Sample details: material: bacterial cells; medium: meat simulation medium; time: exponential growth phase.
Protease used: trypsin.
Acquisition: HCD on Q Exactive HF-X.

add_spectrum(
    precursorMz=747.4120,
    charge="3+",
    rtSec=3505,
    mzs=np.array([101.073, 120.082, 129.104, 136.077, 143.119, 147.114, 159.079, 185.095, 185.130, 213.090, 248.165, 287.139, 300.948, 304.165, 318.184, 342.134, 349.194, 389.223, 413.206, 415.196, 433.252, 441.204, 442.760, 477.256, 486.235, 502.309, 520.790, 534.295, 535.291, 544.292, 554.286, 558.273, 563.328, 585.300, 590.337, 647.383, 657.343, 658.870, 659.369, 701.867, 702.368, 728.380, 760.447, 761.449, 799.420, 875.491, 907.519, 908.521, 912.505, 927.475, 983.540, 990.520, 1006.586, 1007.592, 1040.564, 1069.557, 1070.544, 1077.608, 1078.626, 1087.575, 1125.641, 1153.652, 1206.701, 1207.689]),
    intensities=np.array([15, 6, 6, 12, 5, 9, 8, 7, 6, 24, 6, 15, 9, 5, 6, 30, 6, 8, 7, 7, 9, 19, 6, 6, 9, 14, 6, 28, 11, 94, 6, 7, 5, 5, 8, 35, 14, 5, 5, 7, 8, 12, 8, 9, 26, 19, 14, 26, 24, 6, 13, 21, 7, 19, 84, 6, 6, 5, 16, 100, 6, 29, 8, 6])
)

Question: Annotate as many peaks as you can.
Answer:
y1-H2O 129.104
Y immonium 136.077
y1 147.114
internal-PD-CO 185.095
internal-AL 185.130
internal-PD 213.090
y2 248.165
internal-PDE 342.134
internal-PDEV 441.204
b11++ 520.790
y5 534.295
y10-H2O++ 535.291
y10++ 544.292
internal-PDEVI 554.286
b5 558.273
y6 647.383
b6 657.343
b7 728.380
b8 799.420
y8 875.491
b9 912.505
b10 983.540
y9 990.520
b11 1040.564
y10-H2O 1069.557
y10-NH3 1070.544
y10 1087.575
b12 1153.652

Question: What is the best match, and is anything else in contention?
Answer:
  SYGIHVAALAGLPDEVITNATK, confident
Probably co-isolated: TGQQAVFAVLQMAK, 2+, precursor 746.41. Ions: b2 159.079, b3 287.139, y3 349.194, b4 415.196, y4 477.256, b5 486.235, y5 590.337, y7 760.447, y8 907.519, y9 1006.586